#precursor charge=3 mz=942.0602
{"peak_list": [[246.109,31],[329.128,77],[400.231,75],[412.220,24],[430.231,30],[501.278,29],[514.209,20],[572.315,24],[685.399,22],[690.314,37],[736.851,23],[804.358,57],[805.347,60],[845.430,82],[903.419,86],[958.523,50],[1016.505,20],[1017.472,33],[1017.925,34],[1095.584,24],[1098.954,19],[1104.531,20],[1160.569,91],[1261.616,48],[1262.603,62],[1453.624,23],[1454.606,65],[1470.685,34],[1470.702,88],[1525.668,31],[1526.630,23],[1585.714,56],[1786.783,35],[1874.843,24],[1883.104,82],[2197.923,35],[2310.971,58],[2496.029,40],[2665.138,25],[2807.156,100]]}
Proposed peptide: C(cam)PAGQNYC(cam)SSNN(deam)GGC(cam)THLC(cam)LATPAGR - 90%
Theoretical neutral mass: 2823.1582 Da | Error: +0.2 ppm | Backbone bonds with an ion: 13 of 25 | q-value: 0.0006 | Species: Danio rerio | Observed mass: 2823.159 Da
Fragment annotation: 1470.702: y14 | 845.430: y8 | 329.128: b3 | 400.231: y4 | 2310.971: y21 | 1585.714: y15 | 958.523: y9 | 2496.029: y23 | 1786.783: y17 | 501.278: y5 | 572.315: y6 | 1095.584: y10 | 685.399: y7 | 514.209: b5 | 1098.954: y20^2

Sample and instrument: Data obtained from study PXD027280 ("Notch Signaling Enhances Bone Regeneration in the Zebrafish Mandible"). Sampled organism(s): Danio rerio. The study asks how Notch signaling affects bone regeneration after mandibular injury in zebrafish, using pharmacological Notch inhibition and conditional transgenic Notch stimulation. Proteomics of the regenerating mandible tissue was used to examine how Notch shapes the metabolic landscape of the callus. Experimental condition: material: regenerating mandible tissue. The digestion used trypsin. Data were collected on Q Exactive HF. Peaks come from MaxQuant's processed lists, in which most multiply charged fragments are given as 1+.